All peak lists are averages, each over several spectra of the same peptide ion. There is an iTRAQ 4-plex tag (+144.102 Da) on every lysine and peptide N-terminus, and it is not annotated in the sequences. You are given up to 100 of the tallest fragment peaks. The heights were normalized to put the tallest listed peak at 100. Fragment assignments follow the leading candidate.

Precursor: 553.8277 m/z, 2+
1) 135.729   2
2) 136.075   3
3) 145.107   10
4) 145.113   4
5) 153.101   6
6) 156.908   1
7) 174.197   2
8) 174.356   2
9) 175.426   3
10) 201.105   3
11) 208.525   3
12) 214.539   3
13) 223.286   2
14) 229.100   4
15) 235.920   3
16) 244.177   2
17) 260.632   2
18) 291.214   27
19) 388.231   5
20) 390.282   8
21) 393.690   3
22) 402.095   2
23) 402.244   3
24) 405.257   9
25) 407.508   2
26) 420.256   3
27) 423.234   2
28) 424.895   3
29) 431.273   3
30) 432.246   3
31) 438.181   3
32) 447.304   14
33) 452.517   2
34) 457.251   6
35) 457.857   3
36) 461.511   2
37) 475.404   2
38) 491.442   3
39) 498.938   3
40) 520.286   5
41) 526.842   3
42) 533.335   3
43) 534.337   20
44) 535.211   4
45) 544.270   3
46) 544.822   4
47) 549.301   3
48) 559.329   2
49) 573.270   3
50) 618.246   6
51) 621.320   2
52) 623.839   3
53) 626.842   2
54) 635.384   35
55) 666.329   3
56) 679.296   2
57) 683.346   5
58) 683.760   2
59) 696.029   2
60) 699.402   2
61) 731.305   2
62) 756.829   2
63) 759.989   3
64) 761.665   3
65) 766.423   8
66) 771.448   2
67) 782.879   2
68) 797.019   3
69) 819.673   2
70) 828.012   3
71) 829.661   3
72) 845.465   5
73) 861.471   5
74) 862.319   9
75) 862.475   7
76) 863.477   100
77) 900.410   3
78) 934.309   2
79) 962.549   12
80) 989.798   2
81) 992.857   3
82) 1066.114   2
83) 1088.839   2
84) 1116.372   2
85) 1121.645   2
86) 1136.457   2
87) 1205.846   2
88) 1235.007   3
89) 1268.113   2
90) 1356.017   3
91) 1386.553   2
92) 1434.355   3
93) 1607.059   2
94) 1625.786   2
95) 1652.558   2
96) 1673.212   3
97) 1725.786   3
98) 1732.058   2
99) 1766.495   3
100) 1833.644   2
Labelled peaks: 145.11 -> whole tag, 201.11 -> internal PM-CO, 229.10 -> internal PM, 244.18 -> b1, 291.21 -> y1, 390.28 -> y2, 423.23 -> y7-H2O++, 432.25 -> y7++, 447.30 -> y3, 534.34 -> y4, 544.82 -> prec-H2O++, 573.27 -> internal PMTSGV, 635.38 -> y5, 766.42 -> y6, 845.47 -> y7-H2O, 863.48 -> y7
Sequence: VPMTSGVK
Reliability: 99%
Monoisotopic mass: 1105.6409 Da
Intensity explained: 49%
Cleavages seen: 7 of 7
Residues the ladder does not order: none

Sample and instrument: The sample originates from Plasmodium falciparum. The spectra were recorded with HCD fragmentation.